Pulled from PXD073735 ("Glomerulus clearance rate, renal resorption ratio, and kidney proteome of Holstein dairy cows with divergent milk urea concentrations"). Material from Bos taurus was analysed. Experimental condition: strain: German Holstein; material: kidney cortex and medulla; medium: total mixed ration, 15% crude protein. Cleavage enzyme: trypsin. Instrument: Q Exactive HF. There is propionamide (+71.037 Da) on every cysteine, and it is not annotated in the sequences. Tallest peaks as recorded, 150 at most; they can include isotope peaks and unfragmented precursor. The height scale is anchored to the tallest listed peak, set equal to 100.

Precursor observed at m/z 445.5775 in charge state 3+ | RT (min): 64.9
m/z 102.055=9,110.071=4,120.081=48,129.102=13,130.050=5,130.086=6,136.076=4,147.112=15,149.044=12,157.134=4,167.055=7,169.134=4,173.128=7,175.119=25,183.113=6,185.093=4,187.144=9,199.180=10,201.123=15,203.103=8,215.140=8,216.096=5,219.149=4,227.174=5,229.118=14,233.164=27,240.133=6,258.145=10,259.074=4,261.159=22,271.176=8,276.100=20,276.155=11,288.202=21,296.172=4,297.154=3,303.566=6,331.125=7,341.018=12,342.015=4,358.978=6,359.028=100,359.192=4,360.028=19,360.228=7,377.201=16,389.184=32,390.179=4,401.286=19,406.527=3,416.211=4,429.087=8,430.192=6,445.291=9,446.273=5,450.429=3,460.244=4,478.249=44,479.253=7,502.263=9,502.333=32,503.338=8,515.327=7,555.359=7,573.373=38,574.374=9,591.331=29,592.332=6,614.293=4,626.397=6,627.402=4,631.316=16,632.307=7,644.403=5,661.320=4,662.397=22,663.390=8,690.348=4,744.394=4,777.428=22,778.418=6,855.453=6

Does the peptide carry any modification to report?
Yes: oxidation on M1.

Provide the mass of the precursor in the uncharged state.
1333.711 Da, found by subtracting 1.00728 from the m/z and multiplying the difference by 3.

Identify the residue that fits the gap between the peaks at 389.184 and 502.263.
It works out to 113.079, which fits leucine or isoleucine (L/I) (residue mass 113.084).

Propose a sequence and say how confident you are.
M[Oxidation]QLLEIITTEK [0.99]

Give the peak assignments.
102.055 -> imm. E, 129.102 -> y1-H2O+, 130.086 -> y1-NH3+, 147.112 -> y1+, 258.145 -> y2-H2O+, 259.074 -> b2-NH3+, 276.100 -> b2+, 276.155 -> y2+, 296.172 -> y5++, 359.192 -> y3-H2O+, 377.201 -> y3+, 389.184 -> b3+, 460.244 -> y4-H2O+, 478.249 -> y4+, 479.253 -> y4+ iso1, 502.263 -> b4+, 591.331 -> y5+, 592.332 -> y5+ iso1, 631.316 -> b5+, 744.394 -> b6+
Looks chimeric with: LDFNLIR [z=2] - 175.119 -> y1+, 229.118 -> b2+, 288.202 -> y2+, 401.286 -> y3+, 515.327 -> y4+, 662.397 -> y5+, 777.428 -> y6+